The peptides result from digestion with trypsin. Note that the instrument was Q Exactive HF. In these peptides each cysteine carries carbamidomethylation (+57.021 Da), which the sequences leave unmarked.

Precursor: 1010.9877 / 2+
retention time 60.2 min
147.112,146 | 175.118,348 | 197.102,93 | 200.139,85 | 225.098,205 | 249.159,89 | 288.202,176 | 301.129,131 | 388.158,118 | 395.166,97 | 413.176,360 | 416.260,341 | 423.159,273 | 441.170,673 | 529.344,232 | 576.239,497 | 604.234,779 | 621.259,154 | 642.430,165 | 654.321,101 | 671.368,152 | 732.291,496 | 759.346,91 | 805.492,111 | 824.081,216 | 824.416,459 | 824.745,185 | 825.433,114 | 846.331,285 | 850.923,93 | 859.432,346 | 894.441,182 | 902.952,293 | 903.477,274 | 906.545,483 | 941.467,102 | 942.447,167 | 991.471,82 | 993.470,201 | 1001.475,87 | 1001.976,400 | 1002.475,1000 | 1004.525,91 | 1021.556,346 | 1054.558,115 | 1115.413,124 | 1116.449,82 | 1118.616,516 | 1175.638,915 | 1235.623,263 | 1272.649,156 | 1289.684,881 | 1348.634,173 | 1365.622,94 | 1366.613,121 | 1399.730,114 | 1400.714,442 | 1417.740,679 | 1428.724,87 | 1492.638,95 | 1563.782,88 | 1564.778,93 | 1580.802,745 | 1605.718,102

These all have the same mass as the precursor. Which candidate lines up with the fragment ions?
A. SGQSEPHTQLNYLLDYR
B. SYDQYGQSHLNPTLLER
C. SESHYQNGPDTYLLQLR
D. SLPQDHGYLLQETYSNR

SESHYQNGPDTYLLQLR, candidate C. Matching b and y ions: 1 for A, 1 for B, 21 for C and 1 for D.

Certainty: high
Identified fragments: {"y1": 175.12, "int SH-CO": 197.10, "int SH": 225.10, "y2": 288.20, "int HY": 301.13, "int SHY": 388.16, "a4": 413.18, "y3": 416.26, "b4-H2O": 423.16, "b4": 441.17, "y4": 529.34, "a5": 576.24, "b5": 604.23, "y5": 642.43, "b6": 732.29, "y6": 805.49, "b7": 846.33, "y14-NH3++": 850.92, "y14++": 859.43, "y15-NH3++": 894.44, "y15++": 902.95, "y7": 906.55, "precursor-H2O++": 1001.98, "precursor-NH3++": 1002.48, "y8": 1021.56, "y9": 1118.62, "y10": 1175.64, "y11-NH3": 1272.65, "y11": 1289.68, "y12-H2O": 1399.73, "y12-NH3": 1400.71, "y12": 1417.74, "b13": 1492.64, "y13-NH3": 1563.78, "y13-NH3 isotope": 1564.78, "y13": 1580.80, "b14": 1605.72}